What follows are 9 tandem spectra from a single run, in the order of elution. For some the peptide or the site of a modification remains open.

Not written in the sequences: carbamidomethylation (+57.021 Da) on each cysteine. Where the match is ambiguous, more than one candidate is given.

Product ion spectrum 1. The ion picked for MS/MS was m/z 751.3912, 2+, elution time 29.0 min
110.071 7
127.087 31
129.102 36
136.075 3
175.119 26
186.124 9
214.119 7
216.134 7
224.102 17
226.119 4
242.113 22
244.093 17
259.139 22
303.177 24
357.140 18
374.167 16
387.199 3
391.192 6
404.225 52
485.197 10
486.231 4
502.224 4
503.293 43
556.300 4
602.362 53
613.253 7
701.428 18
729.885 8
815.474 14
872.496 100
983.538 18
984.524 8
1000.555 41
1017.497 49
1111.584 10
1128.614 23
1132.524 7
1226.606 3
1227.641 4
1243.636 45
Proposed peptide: SK[Carbamyl]DQQGNVVVTGAR
ID confidence: strong, 90%
Theoretical neutral mass: 1500.7645 Da | Precursor mass error: +2.2 ppm | Cleavages seen: 11 of 13 | Taxon: Dreissena polymorpha | Precursor neutral mass: 1500.768 Da
Peak assignments:
- y1, 175.12
- y3, 303.18
- y4, 404.23
- y5, 503.29
- y6, 602.36
- y7, 701.43
- y8, 815.47
- y9, 872.50
- y10, 1000.56
- y11, 1128.61
- y12, 1243.64
- b2, 259.14
- b3, 374.17
- b4, 502.22
- y4-NH3, 387.20
- y11-NH3, 1111.58
- y11-NH3++, 556.30
- y12-NH3, 1226.61
- b2-NH3, 242.11
- b3-NH3, 357.14
- b4-NH3, 485.20
- b5-NH3, 613.25
- internal NV-CO, 186.12
- internal NV, 214.12
- internal DQ, 244.09

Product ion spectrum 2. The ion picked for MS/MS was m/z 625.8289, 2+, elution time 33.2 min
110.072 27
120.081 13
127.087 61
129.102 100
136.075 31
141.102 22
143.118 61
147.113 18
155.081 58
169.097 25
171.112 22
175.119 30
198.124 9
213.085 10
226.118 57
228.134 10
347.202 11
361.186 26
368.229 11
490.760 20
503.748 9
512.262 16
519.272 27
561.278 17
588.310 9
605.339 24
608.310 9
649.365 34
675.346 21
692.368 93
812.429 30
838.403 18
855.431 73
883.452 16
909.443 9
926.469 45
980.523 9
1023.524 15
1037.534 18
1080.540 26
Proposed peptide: GIGPAYSSK[Carbamyl]ATR
ID confidence: strong, 90%
Theoretical neutral mass: 1249.6415 Da | Precursor mass error: +1.4 ppm | Cleavages seen: 8 of 11 | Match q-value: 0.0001 | Precursor neutral mass: 1249.643 Da
Peak assignments:
- y1, 175.12
- y3, 347.20
- y5, 605.34
- y6, 692.37
- y7, 855.43
- y8, 926.47
- y9, 1023.52
- y9++, 512.26
- y10, 1080.54
- b2, 171.11
- b3, 228.13
- y5-NH3, 588.31
- y6-NH3, 675.35
- y7-NH3, 838.40
- y8-NH3, 909.44
- y9-NH3++, 503.75
- a2, 143.12
- internal GP-CO, 127.09
- internal PA-CO, 141.10
- internal GP, 155.08
- internal PA, 169.10
- internal GPA, 226.12
- Y immonium, 136.08

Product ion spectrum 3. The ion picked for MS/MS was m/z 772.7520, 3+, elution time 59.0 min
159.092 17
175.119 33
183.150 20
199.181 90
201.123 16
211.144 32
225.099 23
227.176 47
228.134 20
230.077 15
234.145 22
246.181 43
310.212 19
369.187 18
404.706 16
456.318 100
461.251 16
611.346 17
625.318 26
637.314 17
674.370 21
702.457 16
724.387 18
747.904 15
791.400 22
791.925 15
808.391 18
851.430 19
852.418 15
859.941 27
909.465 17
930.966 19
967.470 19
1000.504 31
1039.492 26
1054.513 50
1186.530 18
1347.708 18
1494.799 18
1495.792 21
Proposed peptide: IIAEK[Carbamyl]HSPSDLENHFVPLVK
ID confidence: weak, 40%
Runners-up: something unlisted [weak, 60%]
Precursor neutral mass: 2315.234 Da
Peak assignments:
- y2, 246.18
- y4, 456.32
- y6, 702.46
- y13, 1494.80
- y13++, 747.90
- y15++, 859.94
- b2, 227.18
- b16++, 930.97
- y15-NH3++, 851.43
- a2, 199.18
- internal VPL, 310.21
- y13 isotope, 1495.79

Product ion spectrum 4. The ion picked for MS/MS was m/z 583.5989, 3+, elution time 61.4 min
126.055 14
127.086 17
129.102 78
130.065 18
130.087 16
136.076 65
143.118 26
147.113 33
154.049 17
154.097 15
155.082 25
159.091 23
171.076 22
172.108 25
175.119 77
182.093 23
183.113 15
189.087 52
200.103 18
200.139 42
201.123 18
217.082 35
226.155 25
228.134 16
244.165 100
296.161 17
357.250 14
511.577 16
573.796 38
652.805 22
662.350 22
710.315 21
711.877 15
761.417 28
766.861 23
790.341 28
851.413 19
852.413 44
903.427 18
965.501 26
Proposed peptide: SEIDMVQIKSEFER plus a calcium ion in place of two protons (+37.947 Da), site not determined
ID confidence: very weak, 35%
Runners-up: ESISRQM[Oxidation]FDDFTEK [very weak, 5%]; something unlisted [weak, 60%]
Precursor neutral mass: 1747.775 Da
Peak assignments (first sequence):
- y1, 175.12
- y11++, 710.32
- y12++, 766.86
- y12+++, 511.58
- b2, 217.08
- a2, 189.09

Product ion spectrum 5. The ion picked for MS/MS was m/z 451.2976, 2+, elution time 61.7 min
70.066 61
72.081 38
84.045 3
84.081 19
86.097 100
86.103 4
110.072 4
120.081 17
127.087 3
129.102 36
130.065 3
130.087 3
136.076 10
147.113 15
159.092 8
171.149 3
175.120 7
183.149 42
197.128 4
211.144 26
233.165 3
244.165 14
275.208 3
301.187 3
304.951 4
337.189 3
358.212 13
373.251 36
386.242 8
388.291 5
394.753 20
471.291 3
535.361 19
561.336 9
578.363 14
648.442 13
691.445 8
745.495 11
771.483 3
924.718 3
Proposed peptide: [Carbamyl]-IPLFLKK
ID confidence: weak, 60%
Runners-up: IPLFLK[Carbamyl]K [very weak, 15%]; something unlisted [very weak, 25%]
Precursor neutral mass: 900.581 Da
Peak assignments (first sequence):
- y1, 147.11
- y2, 275.21
- y3, 388.29
- y4, 535.36
- y5, 648.44
- y6, 745.50
- y6++, 373.25
- y1-NH3, 130.09
- a1, 129.10
- internal PL-CO, 183.15
- internal PL, 211.14
- internal PLF, 358.21
- P immonium, 70.07
- K-NH3 immonium, 84.08
- L/I immonium, 86.10
- F immonium, 120.08

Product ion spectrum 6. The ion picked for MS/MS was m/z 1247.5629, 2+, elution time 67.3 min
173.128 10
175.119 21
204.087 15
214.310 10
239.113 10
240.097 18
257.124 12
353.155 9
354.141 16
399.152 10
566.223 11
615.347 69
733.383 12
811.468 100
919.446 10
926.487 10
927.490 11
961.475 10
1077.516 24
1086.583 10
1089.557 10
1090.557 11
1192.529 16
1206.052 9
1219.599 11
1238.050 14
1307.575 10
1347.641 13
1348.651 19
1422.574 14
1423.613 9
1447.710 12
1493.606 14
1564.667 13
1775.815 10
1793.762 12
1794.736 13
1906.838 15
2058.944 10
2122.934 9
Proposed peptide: SIAESVLNDAADDDGTGEGETALSR at M+1
ID confidence: moderate, 80%
Runners-up: SIAESVLN[Deamidated]DAADDDGTGEGETALSR [very weak, 10%]
Taxon: Dreissena polymorpha | Precursor neutral mass: 2493.111 Da (M+1 peak)
Peak assignments (first sequence):
- y1, 175.12
- y7, 733.38
- y9, 919.45
- y11, 1077.52
- y12, 1192.53
- y13, 1307.58
- y14, 1422.57
- y15, 1493.61
- y16, 1564.67
- y18, 1793.76
- y19, 1906.84
- a2, 173.13
- precursor-H2O++, 1238.05

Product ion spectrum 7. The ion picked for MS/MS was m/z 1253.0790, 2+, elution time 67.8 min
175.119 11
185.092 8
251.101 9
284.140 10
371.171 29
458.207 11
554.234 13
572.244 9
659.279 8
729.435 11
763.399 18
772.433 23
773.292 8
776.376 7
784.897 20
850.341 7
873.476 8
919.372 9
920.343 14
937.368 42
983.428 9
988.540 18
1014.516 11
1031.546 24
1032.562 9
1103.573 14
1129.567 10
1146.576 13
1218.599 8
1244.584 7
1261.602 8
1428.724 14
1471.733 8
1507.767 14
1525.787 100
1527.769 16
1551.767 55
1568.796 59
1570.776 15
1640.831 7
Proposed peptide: SPWSNSYDPPLDDGTTPSEK[Carbamyl]LR
ID confidence: moderate, 80%
Runners-up: something unlisted [very weak, 20%]
Precursor neutral mass: 2504.143 Da
Peak assignments:
- y1, 175.12
- y6, 772.43
- y7, 873.48
- y9, 1031.55
- y10, 1146.58
- y11, 1261.60
- y13, 1471.73
- y14, 1568.80
- y14++, 784.90
- b2, 185.09
- b3, 371.17
- b4, 458.21
- b5, 572.24
- b6, 659.28
- b8, 937.37
- y9-NH3, 1014.52
- y14-NH3, 1551.77
- y14-NH3++, 776.38
- b5-H2O, 554.23
- b8-NH3, 920.34
- internal SY, 251.10
- internal PW, 284.14

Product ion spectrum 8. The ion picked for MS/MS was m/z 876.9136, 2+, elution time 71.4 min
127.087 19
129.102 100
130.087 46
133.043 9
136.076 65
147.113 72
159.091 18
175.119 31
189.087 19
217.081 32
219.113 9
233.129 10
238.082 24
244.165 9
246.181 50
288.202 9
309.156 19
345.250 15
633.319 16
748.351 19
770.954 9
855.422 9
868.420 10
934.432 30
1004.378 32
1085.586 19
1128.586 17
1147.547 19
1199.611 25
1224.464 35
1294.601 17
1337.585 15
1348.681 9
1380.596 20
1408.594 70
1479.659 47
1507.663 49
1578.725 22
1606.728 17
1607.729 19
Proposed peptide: SETSGYLEDGYLAVVK with a sodium ion in place of a proton (+21.982 Da) (unlocalised)
ID confidence: strong, 90%
Taxon: Dreissena polymorpha | Precursor neutral mass: 1751.813 Da
Peak assignments:
- y1, 147.11
- y2, 246.18
- y3, 345.25
- y10, 1128.59
- y12, 1348.68
- b2, 217.08
- b9, 1004.38
- b11, 1224.46
- b13, 1408.59
- b14, 1507.66
- b15, 1606.73
- y1-H2O, 129.10
- y1-NH3, 130.09
- a2, 189.09
- a13, 1380.60
- a14, 1479.66
- a15, 1578.73
- precursor-NH3++, 868.42
- Y immonium, 136.08
- b15 isotope, 1607.73

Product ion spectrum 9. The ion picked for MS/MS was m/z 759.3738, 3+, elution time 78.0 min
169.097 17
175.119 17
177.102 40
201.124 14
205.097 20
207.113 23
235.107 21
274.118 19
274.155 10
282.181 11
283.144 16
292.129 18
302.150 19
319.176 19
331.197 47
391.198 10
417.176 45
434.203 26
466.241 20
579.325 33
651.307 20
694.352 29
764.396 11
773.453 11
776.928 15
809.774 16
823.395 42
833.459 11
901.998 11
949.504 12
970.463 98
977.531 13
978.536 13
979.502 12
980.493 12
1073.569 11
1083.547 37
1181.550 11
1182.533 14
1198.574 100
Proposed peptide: YFTFEHNELLSQLGDQFGK at M+3
ID confidence: weak, 55%
Runners-up: something unlisted [weak, 45%]
Precursor neutral mass: 2275.100 Da (M+3 peak)
Peak assignments:
- y6, 651.31
- y7, 764.40
- y9, 979.50
- b9, 1181.55
- a2, 283.14

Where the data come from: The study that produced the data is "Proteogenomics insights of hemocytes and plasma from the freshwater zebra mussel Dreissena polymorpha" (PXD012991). Sample: Dreissena polymorpha. Enzymatic digestion was performed using trypsin. Instrument = Q Exactive.